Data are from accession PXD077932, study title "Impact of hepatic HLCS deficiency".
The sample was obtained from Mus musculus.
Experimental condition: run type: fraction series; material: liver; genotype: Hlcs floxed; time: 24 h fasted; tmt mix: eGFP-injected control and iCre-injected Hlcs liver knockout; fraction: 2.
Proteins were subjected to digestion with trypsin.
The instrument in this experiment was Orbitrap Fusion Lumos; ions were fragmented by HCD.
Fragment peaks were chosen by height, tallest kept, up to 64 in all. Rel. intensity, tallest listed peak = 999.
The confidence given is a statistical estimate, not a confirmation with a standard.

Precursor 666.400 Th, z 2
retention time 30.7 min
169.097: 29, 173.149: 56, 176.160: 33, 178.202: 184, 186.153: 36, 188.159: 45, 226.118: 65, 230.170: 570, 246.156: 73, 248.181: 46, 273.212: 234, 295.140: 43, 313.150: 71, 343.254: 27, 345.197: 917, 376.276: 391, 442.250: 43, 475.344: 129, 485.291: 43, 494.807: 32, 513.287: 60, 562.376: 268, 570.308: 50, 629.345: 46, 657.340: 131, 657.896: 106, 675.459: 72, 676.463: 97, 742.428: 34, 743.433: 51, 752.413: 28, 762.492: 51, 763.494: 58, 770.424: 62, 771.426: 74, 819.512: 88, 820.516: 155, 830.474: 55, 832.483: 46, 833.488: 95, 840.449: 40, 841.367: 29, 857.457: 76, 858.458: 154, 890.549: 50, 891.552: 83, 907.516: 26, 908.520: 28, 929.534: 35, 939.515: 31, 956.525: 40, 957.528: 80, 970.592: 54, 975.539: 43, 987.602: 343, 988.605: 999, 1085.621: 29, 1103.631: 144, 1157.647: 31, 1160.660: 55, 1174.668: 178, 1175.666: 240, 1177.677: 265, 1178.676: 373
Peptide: (tmt)-DPAGSISVK(tmt)
Reliability: near certain
Modified residues: a TMT 6/10/11-plex tag on the N-terminus and a TMT 6/10/11-plex tag on K9
Formula: C53[13C]8H104N12[15N]2O18
Bond coverage: 8 of 8
Species: Mus musculus
Peak annotations:
226.118: int(PAG)
230.170: intact tag
313.150: int(PAGS)
345.197: b1
376.276: y1
442.250: b2
475.344: y2
485.291: a3
513.287: b3
562.376: y3
570.308: b4
629.345: a5
657.340: b5
675.459: y4
742.428: a6
752.413: b6-H2O
762.492: y5
770.424: b6
819.512: y6
857.457: b7
890.549: y7
956.525: b8
987.602: y8